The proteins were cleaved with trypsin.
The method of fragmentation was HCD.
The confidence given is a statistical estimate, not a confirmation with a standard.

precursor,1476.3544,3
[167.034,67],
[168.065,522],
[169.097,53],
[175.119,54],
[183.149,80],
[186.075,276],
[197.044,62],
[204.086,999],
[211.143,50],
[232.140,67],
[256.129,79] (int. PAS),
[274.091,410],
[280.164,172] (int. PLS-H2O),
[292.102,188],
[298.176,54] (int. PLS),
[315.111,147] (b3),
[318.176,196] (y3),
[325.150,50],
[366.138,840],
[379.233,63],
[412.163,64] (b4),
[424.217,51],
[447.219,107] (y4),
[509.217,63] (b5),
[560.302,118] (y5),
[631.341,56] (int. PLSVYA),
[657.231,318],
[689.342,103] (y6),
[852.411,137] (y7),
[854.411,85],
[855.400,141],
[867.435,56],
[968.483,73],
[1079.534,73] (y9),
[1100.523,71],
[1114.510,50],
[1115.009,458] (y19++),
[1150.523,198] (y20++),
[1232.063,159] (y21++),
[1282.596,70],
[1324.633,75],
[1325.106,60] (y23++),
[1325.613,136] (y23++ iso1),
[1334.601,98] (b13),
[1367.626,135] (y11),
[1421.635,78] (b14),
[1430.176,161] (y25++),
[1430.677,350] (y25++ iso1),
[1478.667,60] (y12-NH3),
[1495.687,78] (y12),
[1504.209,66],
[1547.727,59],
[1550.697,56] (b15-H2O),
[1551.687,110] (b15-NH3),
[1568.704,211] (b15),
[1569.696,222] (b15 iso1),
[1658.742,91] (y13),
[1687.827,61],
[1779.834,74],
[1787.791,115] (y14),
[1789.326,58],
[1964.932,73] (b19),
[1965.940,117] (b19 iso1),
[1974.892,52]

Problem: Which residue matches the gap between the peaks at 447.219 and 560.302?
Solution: Between the peaks lies a gap of 113.083, matching leucine or isoleucine (L/I), for which the residue mass is 113.084.

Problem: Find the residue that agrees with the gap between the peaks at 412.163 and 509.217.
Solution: Gap of 97.054 observed, consistent with residue mass 97.053 for proline (P).

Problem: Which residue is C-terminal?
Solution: Lysine, written K.

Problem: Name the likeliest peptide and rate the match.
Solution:
- C[Carbamidomethyl]GPPPPIDNGDITSFPLSVYAPASSVEYQC[Carbamidomethyl]QNLYQ[Deamidated]LEGNK [0.98]

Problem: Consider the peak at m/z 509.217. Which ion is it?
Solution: The signal at m/z 509.217 is annotated b5: the first 5 residues (CGPPP), charge 1+.